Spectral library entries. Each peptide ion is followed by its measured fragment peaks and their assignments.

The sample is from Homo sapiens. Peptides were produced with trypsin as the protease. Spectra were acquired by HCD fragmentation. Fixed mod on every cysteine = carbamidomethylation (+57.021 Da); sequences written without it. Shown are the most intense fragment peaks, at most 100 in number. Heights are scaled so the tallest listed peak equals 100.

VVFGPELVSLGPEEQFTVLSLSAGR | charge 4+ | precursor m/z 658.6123
101.071 7 = immonium Q
102.055 10 = immonium E
110.072 5
120.081 45 = immonium F
127.087 9
129.102 8
133.086 16
136.075 17
137.116 11
141.102 5
142.086 9
143.118 8
147.113 6
155.081 7
155.127 11
157.133 7
169.097 9
170.129 5
171.113 7
171.149 23 = a2
173.128 17
175.119 18 = y1
181.097 5
183.112 5
183.149 7
185.128 12
185.164 11
187.107 100
197.127 6
198.123 9
199.071 6
199.108 9
199.144 13 = b2
199.181 9
201.123 42
211.144 5
213.159 11
215.101 26
215.139 7
219.174 6
226.118 12
227.102 19
227.176 8
227.200 63
229.118 19
232.140 6 = y2
243.134 6
247.110 14
254.195 6
279.098 6
282.181 5
284.123 12
300.155 9
303.177 8 = y3
313.138 15
314.171 7
328.186 16
330.129 13
340.187 5
344.145 24
356.144 7
373.174 5
384.177 9
390.209 21 = y4
406.208 17
424.218 5
425.251 5
430.254 10
442.277 24
443.213 9
471.150 5
484.196 5
496.273 5
503.294 14 = y5
505.277 19
508.166 7
556.298 6
567.359 16
590.326 36 = y6
600.361 12
628.340 23
629.335 11 = b6
638.278 14
643.344 10
656.385 25
680.442 14
703.410 28 = y7
713.448 6
723.324 6
742.413 8 = b7
743.365 37
802.478 10 = y8
842.436 17
903.528 12 = y9
905.570 5
913.455 7
976.619 6
1050.595 8 = y10
1105.662 13
1204.725 8
Certainty: confident

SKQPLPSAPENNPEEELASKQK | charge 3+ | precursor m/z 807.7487
121.277 3
129.102 38 = y1-H2O
167.081 3
175.120 4
183.149 7 = internal PL-CO
198.124 6 = b2-H2O
205.097 6
211.144 9 = internal PL
216.134 61 = b2
226.118 5 = internal QP
227.102 5 = internal PE
238.118 9 = internal PSA-H2O
254.032 5
256.127 4 = internal PSA
258.144 8 = y2-NH3
275.171 8 = y2
284.009 7
294.952 21
326.181 31 = b3-H2O
344.193 81 = b3
392.083 5
396.810 6
467.275 5
490.300 6 = y4
524.210 6
536.316 7 = b5-H2O
554.330 34 = b5
561.327 5 = y5
579.805 20 = y10^2
596.266 6 = internal PSAPEN
668.432 6
674.420 11 = y6
693.273 8
710.301 8
730.029 21
730.373 23
789.376 8
798.379 12 = y14-NH3^2
802.070 7 = precursor-NH3^3
809.408 8
842.402 7 = y15^2
871.416 6
925.949 9 = y17-NH3^2
932.494 9 = y8
934.453 78 = y17^2
1030.501 7
1031.510 9
1036.524 7
1039.523 54 = y19^2
1040.023 100 = y19^2 iso1
1095.062 11
1096.517 8
1158.593 35 = y10
1159.618 9
1160.606 10
1384.070 7
1612.775 25 = y14
2241.845 20
2290.666 8
2291.364 8
Certainty: confident

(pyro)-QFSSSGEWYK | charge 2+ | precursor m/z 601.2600
110.072 5
120.081 64 = immonium F
129.066 34
129.103 38 = y1-H2O
130.087 39 = y1-NH3
136.076 27 = immonium Y
139.051 3
146.061 3
147.077 37 = internal SS-CO
147.102 4
147.113 73 = y1
147.124 4
157.061 37 = internal SS-H2O
159.079 3
159.092 40 = immonium W
169.061 3 = internal GE-H2O
171.149 4
173.129 10
175.072 18 = internal SS
175.120 13
185.166 3
186.091 6
187.072 6 = internal GE
199.144 4
199.181 9
200.140 5
213.993 3
226.084 4
227.177 10
228.135 9
231.113 99 = a2
235.107 3 = internal FS
244.094 8
259.108 38 = b2
261.159 14
262.119 58
273.030 4
274.103 14 = internal SGE
284.010 11
292.165 9 = y2-H2O
310.177 71 = y2
315.040 4
316.132 3 = internal EW
318.144 6 = a3
322.155 10 = internal WY-CO
324.193 3
328.129 6 = b3-H2O
330.181 4
341.219 19
346.141 47 = b3
347.208 3
350.150 4 = internal WY
361.136 3 = internal SSGE
373.152 15 = internal GEW
375.204 68
381.214 3
387.165 19
397.151 20
408.451 3
415.164 21 = b4-H2O
433.170 3 = b4
443.266 15
455.970 11
460.182 11 = internal SGEW
460.293 14
466.176 3
484.183 10
488.288 19
494.299 4
496.258 41 = y3
496.998 20
497.983 3
502.193 5 = b5-H2O
507.971 4
536.215 3 = internal GEWY
541.207 3
547.222 3
563.286 3
570.309 3
584.731 3
625.299 11 = y4
631.348 4
634.324 5
682.320 87 = y5
751.340 5 = y6-H2O
769.354 100 = y6
803.341 3
820.368 6
821.356 3
830.613 3
856.385 39 = y7
889.501 4
890.374 4
892.397 3
907.394 3
913.433 4
943.416 19 = y8
1002.610 4
1023.464 3
1192.822 3
Certainty: probable